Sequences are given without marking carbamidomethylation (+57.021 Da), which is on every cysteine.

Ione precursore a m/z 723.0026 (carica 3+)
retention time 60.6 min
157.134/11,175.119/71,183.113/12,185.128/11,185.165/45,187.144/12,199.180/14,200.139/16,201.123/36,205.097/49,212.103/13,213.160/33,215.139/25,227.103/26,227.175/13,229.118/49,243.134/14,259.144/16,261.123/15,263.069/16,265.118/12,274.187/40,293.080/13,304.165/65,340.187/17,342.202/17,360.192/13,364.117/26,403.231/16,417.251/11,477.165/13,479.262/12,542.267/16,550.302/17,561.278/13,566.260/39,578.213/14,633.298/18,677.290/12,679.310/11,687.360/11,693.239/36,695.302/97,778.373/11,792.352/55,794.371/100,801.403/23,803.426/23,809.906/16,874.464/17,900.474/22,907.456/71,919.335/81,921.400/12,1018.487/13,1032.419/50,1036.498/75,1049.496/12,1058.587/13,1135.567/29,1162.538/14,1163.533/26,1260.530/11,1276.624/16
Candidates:
- TDM(ox)VDDPELVELVEM(diox)EVR, probability 0.90
Chemical formula: C89H147N21O37S2
Calculated mass: 2165.9708 Da
Precursor mass error: +7.0 ppm
Share of listed intensity explained: 63%
Cleavages seen: 13 of 17
Source protein: Elongation factor Tu (tuf, B5Y989)
Position in protein: 138-155
Residues whose order the peaks leave open: T1-M3, V4-D5, P7-E8
Annotation:
175.119	y(1)
274.187	y(2)
403.231	y(3)
566.260	y(4)
695.302	y(5)
794.371	y(6)
907.456	y(7)
1036.498	y(8)
1135.567	y(9)
364.117	b(3)
578.213	b(5)
693.239	b(6)
919.335	b(8)
1032.419	b(9)
1260.530	b(11)
677.290	y(5)-H2O
1018.487	y(8)-H2O
185.165	internal LV-CO
201.123	internal VE-CO
213.160	internal LV
215.139	internal EL-CO
227.103	internal PE
229.118	internal VE
243.134	internal EL
263.069	internal DM(ox)
293.080	internal EM(diox)
340.187	internal PEL
342.202	internal ELV
477.165	internal DM(ox)VD

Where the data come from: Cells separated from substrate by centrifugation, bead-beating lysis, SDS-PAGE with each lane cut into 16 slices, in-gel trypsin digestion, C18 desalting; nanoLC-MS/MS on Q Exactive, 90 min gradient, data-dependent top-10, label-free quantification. Conditions of this sample: organism: SEM1b microbial consortium (Ruminiclostridium thermocellum, Coprothermobacter proteolyticus, Methanothermobacter thermautotrophicus and others); material: cells from culture; medium: spruce cellulose medium; time: 23 h. Proteins were subjected to digestion with trypsin. Note that the data were acquired on Q Exactive with HCD fragmentation.